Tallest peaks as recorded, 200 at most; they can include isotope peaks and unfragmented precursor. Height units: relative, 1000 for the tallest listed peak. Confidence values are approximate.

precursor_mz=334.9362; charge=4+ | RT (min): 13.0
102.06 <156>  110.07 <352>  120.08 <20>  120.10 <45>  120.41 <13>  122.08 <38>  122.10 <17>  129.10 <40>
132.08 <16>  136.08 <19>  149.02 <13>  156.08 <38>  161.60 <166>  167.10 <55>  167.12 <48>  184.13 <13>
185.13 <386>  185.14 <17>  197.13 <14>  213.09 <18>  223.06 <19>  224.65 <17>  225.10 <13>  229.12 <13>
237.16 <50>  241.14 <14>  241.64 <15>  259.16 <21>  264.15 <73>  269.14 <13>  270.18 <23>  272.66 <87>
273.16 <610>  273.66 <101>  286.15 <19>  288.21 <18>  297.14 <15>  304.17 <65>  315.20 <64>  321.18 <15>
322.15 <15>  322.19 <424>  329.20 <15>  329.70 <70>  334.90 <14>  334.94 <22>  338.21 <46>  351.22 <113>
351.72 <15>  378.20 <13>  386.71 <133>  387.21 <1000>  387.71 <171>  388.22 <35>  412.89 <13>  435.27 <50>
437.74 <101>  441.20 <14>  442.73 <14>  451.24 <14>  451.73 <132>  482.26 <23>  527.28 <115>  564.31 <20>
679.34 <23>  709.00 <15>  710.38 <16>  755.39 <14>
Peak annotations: [(185.13, "y1 +R(+10)"), (322.19, "y2 +H"), (161.60, "y2++"), (435.27, "y3 +I"), (564.31, "y4 +E"), (679.34, "y5 +D"), (167.12, "b2++ +R(+10)R(+10)"), (273.16, "b4++ +PD"), (329.70, "b5++ +L"), (387.21, "b6++ +D"), (451.73, "b7++ +E"), (304.17, "y2-H2O"), (321.18, "b5-NH3++"), (442.73, "b7-H2O++"), (334.94, "prec++++"), (213.09, "internal PD"), (229.12, "internal DL"), (441.20, "internal PDLD"), (102.06, "immonium E"), (110.07, "immonium H"), (273.66, "b4++ isotope"), (387.71, "b6++ isotope"), (388.22, "b6++ 2nd isotope")]
Proposed peptides:
1) R(+10)R(+10)PDLDEIHR(+10): 0.99
Modified residues: a heavy SILAC label on R1, a heavy SILAC label on R2 and a heavy SILAC label on R10
Molecular formula: C36[13C]18H91N9[15N]12O17
Calculated monoisotopic mass: 1335.7150 Da
Error: +0.5 ppm
Backbone bonds with an ion: 7 of 9
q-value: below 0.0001
Source protein: Zinc finger protein 593 (ZNF593, O00488)
Protein positions: 24-33
Protein's organism: Homo sapiens

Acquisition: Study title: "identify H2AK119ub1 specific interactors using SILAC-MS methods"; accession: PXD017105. Species of origin: Homo sapiens. Sample details: strain: HEK293T; material: nuclear extract pull-down; extract: mononucleosome pull-down, in-gel digest; bait: H2AK119ub1 mononucleosome and unmodified H2A mononucleosome mixed. The protease used was trypsin. Which instrument and fragmentation? Q Exactive and HCD.